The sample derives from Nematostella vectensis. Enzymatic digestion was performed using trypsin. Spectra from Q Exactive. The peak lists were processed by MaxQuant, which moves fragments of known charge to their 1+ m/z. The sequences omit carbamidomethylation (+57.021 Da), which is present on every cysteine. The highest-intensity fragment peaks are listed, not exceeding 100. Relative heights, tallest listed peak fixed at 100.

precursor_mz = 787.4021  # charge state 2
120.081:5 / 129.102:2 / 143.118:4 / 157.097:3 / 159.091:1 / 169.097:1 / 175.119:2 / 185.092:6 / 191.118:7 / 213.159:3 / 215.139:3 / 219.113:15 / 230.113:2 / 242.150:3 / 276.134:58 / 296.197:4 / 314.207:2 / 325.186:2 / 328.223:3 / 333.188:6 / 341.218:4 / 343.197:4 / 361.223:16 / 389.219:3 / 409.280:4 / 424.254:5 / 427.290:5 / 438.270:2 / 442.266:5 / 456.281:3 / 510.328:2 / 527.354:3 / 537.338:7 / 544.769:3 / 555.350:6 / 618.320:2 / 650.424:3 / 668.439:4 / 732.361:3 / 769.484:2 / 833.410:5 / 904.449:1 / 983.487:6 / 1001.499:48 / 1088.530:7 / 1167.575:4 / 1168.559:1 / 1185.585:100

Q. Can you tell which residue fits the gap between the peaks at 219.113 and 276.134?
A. For a gap of 57.021, the match is glycine (G), with residue mass 57.021.

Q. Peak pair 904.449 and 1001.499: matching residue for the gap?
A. The distance between the peaks is 97.050, which fits the residue mass of proline (P), 97.053.

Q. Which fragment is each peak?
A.
ion	m/z
F immonium	120.081
int(PS-CO)	157.097
int(PA)	169.097
y1	175.119
int(PS)	185.092
a2	191.118
b2	219.113
b3	276.134
y3	333.188
a4	361.223
b4	389.219
y11²⁺	544.769
y6	618.320
y7	732.361
y8	833.410
y9	904.449
y10-H2O	983.487
y10	1001.499
y11	1088.530
y12-H2O	1167.575
y12-NH3	1168.559
y12	1185.585

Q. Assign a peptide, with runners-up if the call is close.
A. AFGLPSPATNGLDSAR
Certainty: confident

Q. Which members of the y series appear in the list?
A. y1, y3, y6, y7, y8, y9, y10, y11 and y12.

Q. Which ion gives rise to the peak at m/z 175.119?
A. mz=175.119; ion=y1; description=the last residue (R), charge 1+

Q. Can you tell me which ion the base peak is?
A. m/z: 1185.585 | Ion: y12 | Description: the last 12 residues (PSPATNGLDSAR), charge 1+

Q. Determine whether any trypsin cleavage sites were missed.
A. No.